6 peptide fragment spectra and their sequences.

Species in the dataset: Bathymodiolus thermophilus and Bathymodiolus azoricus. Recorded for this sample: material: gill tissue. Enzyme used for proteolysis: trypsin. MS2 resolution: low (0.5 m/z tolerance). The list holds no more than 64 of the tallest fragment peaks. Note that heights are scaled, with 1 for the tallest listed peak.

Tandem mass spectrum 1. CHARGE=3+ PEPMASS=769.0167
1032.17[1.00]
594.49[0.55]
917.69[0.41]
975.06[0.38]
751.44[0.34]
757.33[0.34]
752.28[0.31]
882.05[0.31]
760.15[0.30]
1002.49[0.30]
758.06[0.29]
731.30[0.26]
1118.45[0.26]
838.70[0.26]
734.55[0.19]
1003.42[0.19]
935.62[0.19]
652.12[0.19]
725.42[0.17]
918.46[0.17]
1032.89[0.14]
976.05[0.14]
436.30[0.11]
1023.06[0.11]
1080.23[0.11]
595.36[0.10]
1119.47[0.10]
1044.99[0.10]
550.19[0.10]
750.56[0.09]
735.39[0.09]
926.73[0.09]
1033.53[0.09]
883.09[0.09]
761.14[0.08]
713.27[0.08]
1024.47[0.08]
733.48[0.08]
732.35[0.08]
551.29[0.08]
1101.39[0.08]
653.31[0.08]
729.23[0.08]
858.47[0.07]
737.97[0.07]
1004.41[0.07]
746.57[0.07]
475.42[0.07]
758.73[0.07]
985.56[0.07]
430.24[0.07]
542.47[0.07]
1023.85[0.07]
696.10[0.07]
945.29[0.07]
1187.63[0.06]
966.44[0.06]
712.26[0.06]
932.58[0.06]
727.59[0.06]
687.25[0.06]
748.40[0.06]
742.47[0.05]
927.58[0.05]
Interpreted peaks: 436.30: y4, 858.47: y8, 1002.49: y10 +GS, 1187.63: y12 +GK, 594.49: y12^2, 737.97: y15^2 +TAD, 838.70: y18^2 +GSG, 882.05: y19^2 +S, 917.69: y20^2 +A, 975.06: y21^2 +D, 1032.17: y22^2 +N, 731.30: y23^3 +K, 932.58: b10, 1118.45: b12 +AD, 935.62: b20^2, 1080.23: b23^2 +AFA, 1023.06: y22-18^2, 652.12: y13^2 or b14^2, 757.33: b8-17 or y16-18^2, 1119.47: b12+i
Proposed sequence: NKNDASGSGTADGKGSGSYDAFAK
Confidence in the match: 0.99
Precursor mass error: +1.2 ppm
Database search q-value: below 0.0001

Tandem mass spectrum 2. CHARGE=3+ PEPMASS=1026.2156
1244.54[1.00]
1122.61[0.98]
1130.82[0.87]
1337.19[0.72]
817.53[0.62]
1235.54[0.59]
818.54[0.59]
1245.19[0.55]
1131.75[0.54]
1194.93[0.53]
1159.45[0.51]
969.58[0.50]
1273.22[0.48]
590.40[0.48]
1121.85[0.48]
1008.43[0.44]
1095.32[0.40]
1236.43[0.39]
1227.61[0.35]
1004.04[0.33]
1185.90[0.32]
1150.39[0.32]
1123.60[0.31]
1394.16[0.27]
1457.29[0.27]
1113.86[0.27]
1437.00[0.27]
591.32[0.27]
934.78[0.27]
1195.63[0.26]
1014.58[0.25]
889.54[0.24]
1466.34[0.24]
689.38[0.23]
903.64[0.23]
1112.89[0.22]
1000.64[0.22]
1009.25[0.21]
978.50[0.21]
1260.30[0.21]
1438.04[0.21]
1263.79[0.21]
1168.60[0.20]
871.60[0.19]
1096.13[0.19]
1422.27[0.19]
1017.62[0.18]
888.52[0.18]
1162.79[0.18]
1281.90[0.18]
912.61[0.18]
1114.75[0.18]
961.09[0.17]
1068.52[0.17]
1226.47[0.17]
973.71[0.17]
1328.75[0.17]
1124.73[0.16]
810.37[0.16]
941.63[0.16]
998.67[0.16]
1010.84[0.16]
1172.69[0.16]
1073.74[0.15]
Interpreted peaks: 590.40: y6, 689.38: y7 +V, 817.53: y9 +GA, 888.52: y10 +A, 1122.61: y12 +SF, 1235.54: y13 +L, 1260.30: y25^2, 978.50: b19^2, 1095.32: b21^2 +SF, 1130.82: b22^2 +A, 1159.45: b23^2 +G, 1194.93: b24^2 +A, 1244.54: b25^2 +V, 1394.16: b28^2 +GQN, 1017.62: y11-18, 912.61: b18-18^2, 1263.79: b26-18^2, 1123.60: y12+i, 1236.43: y13+i
Proposed sequence: KVTGTALNQPQSLLTTSTLSFAGAVGQNSGK
Confidence in the match: 0.90
Precursor mass error: +1.6 ppm
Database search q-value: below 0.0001

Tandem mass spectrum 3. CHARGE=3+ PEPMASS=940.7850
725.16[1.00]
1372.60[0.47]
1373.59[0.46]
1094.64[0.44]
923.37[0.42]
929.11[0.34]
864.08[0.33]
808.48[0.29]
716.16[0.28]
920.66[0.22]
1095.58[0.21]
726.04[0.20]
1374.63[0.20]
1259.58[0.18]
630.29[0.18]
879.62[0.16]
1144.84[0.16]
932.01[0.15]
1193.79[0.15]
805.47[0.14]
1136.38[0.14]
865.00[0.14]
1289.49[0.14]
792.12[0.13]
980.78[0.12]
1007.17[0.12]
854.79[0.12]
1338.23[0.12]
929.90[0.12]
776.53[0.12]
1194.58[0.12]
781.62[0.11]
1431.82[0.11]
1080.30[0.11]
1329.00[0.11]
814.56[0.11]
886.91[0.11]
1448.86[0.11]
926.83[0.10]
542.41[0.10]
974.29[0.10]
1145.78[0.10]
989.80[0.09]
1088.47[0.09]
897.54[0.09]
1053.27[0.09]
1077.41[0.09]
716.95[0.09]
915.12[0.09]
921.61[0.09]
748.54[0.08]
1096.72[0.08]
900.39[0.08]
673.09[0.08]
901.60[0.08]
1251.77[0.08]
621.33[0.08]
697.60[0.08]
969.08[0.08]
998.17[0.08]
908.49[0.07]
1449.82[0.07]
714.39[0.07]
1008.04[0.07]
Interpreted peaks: 808.48: y7, 879.62: y8 +A, 980.78: y9 +T, 1094.64: y10 +N, 1193.79: y11 +V, 1448.86: y14 +PTG, 725.16: y14^2, 781.62: y15^2 +L, 1259.58: b11, 630.29: b11^2, 1372.60: b12 +L, 814.56: b15^2 +PTG, 864.08: b16^2 +V, 1007.17: b19^2 +NTA, 1088.47: b20^2 +Y, 805.47: b15-18^2, 1095.58: y10+i, 1373.59: b12+i, 1449.82: y14+i
Proposed sequence: LMDMAHQEGMDLPTGVNTAYLNSIAK
Confidence in the match: 0.90
Precursor mass error: +1.4 ppm
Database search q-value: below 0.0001

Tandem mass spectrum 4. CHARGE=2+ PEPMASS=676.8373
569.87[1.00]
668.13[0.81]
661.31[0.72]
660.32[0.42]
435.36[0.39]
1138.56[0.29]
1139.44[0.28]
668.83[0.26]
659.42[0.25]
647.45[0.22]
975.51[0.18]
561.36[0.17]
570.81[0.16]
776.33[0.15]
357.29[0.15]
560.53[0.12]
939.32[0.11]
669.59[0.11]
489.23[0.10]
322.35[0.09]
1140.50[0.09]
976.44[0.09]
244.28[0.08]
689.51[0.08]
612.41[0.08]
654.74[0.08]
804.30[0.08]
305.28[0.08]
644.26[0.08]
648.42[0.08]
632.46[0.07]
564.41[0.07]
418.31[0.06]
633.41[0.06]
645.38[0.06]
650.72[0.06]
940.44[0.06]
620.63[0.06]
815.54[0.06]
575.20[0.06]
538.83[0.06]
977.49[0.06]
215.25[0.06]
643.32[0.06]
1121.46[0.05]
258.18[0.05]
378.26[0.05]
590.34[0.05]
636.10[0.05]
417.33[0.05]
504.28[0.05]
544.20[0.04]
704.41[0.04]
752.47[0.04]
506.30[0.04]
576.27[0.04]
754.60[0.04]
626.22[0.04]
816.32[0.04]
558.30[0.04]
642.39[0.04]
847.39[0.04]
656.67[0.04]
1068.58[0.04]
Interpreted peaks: 504.28: y4, 575.20: y5 +A, 804.30: y7 +TQ, 975.51: y9 +GN, 1138.56: y10 +Y, 569.87: y10^2, 215.25: b2 +TI, 378.26: b3 +Y, 435.36: b4 +G, 258.18: y2-18, 357.29: y3-18, 558.30: y5-17, 1121.46: y10-17, 417.33: b4-18, 632.46: b6-18, 668.13: parent-18^2, 976.44: y9+i
Proposed sequence: TIYGNTQAEVEK
Confidence in the match: 0.99
Precursor mass error: -1.4 ppm
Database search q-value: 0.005

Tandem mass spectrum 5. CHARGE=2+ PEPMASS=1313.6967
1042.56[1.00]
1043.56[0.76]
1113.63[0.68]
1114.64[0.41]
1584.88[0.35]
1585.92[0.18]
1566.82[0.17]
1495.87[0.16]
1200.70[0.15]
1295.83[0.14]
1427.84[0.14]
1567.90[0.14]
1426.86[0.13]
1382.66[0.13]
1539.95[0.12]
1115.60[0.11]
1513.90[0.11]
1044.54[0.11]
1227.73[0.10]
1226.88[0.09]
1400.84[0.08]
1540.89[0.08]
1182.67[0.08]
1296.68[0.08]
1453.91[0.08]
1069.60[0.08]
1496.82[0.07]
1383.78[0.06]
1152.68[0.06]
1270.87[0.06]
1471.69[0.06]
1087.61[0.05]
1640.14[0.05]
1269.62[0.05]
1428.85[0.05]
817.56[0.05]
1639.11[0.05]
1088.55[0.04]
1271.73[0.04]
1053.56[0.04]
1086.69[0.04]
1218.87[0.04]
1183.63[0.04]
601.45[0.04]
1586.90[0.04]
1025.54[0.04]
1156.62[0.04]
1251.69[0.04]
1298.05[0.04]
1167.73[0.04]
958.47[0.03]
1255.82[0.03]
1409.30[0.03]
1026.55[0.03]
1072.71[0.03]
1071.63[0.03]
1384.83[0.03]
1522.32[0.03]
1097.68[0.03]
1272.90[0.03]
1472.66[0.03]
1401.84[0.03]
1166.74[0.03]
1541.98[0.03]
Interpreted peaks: 601.45: y6, 1042.56: y10, 1113.63: y11 +A, 1226.88: y12 +L, 1426.86: y14 +LS, 1539.95: y15 +I, 1639.11: y16 +V, 1087.61: b10, 1200.70: b11 +I, 1400.84: b13 +LS, 1513.90: b14 +L, 1584.88: b15 +A, 1025.54: y10-17, 1069.60: b10-18, 1182.67: b11-18, 1382.66: b13-18, 1495.87: b14-18, 1566.82: b15-18, 1295.83: b12-18 or y13-18, 1043.56: y10+i, 1088.55: b10+i, 1114.64: y11+i, 1183.63: b11-18+i, 1383.78: b13-18+i, 1401.84: b13+i, 1427.84: y14+i, 1496.82: b14-18+i, 1540.89: y15+i, 1567.90: b15-18+i, 1585.92: b15+i, 1640.14: y16+i
Proposed sequence: IETDIDATEVILSLAPETNGQVAVK
Confidence in the match: 0.90
Precursor mass error: +1.5 ppm
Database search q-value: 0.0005

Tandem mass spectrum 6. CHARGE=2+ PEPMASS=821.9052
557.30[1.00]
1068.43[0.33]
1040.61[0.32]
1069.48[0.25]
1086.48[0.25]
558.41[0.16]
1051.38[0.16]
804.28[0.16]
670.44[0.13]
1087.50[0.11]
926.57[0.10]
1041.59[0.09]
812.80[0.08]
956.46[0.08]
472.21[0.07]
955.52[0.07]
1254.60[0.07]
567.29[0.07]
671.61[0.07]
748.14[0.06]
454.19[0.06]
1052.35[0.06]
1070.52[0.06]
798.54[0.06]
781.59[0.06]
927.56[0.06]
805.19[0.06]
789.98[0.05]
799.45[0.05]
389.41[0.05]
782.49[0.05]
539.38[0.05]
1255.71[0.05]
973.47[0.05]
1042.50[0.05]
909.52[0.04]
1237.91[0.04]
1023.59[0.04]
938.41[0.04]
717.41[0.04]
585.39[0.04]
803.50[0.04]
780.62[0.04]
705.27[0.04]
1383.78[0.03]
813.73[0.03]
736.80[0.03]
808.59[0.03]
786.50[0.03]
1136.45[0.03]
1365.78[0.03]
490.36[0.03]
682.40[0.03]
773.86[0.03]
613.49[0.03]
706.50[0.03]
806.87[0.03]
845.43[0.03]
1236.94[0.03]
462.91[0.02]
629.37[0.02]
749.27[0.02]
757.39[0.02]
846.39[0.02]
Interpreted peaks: 557.30: y6, 670.44: y7 +L, 798.54: y8 +Q, 926.57: y9 +Q, 1040.61: y10 +N, 757.39: y15^2, 717.41: b7, 845.43: b8 +Q, 973.47: b9 +Q, 1086.48: b10 +L, 1254.60: b12 +PA, 539.38: y6-18, 909.52: y9-17, 1023.59: y10-17, 472.21: b5-18, 585.39: b6-18, 955.52: b9-18, 956.46: b9-17, 1068.43: b10-18, 812.80: parent-18^2, 558.41: y6+i, 671.61: y7+i, 927.56: y9+i, 1041.59: y10+i, 1087.50: b10+i, 1255.71: b12+i
Proposed sequence: ESGDTLNQQLPAGANK
Confidence in the match: 0.99
Precursor mass error: +0.0 ppm
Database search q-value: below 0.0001